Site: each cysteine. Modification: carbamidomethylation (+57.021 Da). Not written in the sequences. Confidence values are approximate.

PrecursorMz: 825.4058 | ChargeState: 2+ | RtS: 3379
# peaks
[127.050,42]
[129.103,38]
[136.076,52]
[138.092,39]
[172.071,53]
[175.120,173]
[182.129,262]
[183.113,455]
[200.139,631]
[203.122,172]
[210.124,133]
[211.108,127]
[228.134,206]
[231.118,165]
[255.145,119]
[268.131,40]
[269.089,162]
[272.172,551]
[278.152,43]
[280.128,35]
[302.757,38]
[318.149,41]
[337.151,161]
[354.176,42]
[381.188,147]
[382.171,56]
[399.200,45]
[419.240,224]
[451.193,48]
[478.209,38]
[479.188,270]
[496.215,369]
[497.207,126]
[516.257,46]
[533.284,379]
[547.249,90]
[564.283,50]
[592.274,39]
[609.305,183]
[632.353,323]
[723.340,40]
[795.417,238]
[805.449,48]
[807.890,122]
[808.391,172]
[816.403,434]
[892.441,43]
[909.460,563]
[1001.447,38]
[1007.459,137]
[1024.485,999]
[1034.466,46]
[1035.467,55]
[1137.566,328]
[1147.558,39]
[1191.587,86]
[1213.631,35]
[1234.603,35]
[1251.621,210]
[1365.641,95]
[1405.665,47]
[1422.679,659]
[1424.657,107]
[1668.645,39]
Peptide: QVGNNIDNYVNFPR (almost certain, 99%)
Modifications: none
Chemical formula: C72H108N22O23
Intensity explained: 70%
Bonds covered: 11 of 13
Species: Drosophila melanogaster
Peak assignments: immonium Y = 136.076 | internal GN = 172.071 | y1 = 175.120 | a2 = 200.139 | b2-H2O = 210.124 | b2-NH3 = 211.108 | b2 = 228.134 | y2-NH3 = 255.145 | b3-NH3 = 268.131 | y2 = 272.172 | b4-H2O = 381.188 | b4-NH3 = 382.171 | b4 = 399.200 | y3 = 419.240 | b5-NH3 = 496.215 | y4-NH3 = 516.257 | y4 = 533.284 | b6-NH3 = 609.305 | y5 = 632.353 | b7-H2O = 723.340 | y6 = 795.417 | prec-H2O++ = 816.403 | y7-NH3 = 892.441 | y7 = 909.460 | y8-NH3 = 1007.459 | y8 = 1024.485 | y9 = 1137.566 | y10 = 1251.621 | y12-NH3 = 1405.665 | y12 = 1422.679

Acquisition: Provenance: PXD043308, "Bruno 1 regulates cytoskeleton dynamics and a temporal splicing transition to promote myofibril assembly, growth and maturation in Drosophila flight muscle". Material from Drosophila melanogaster was analysed. Protease for the digest: trypsin. Recorded with HCD fragmentation (instrument: Q Exactive HF).